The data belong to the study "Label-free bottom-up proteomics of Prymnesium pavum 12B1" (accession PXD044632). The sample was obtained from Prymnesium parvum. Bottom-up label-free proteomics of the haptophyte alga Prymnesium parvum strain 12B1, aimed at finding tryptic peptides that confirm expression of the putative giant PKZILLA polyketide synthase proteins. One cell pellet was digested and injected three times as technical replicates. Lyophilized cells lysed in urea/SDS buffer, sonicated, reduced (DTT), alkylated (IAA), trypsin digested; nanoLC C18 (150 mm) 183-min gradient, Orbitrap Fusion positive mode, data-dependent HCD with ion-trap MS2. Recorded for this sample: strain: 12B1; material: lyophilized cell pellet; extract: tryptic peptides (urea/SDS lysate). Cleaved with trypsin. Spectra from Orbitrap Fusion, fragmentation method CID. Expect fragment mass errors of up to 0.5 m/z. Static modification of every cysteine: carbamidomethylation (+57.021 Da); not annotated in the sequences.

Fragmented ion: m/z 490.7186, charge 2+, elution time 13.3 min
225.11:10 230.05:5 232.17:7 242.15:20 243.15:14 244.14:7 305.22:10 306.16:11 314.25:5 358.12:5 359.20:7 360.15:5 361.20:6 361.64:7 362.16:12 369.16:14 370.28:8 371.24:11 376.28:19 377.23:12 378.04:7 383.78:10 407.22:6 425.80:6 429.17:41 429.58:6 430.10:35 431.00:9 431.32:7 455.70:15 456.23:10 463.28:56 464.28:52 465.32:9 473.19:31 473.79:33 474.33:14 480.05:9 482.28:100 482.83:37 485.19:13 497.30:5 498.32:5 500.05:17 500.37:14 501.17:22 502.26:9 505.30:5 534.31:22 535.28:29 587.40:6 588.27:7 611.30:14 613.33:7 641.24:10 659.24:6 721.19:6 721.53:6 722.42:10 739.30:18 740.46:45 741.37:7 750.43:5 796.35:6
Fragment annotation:
| m/z | ion |
|---|---|
| 305.22 | y3 |
| 463.28 | y5 |
| 232.17 | y5^2 |
| 534.31 | y6 |
| 429.17 | b4-H2O |
| 376.28 | y4 or b3 |
Proposed peptide: EMDAASASAK
Certainty: 99%
Modifications: none
Error: -5.5 ppm
Share of listed intensity explained: 16%
Bond coverage: 3 of 9
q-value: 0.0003
Protein match: methylmalonate-semialdehyde dehydrogenase (CoA acylating) (AB1Y20_006034, A0AB34J4L3)
Measured neutral mass: 979.423 Da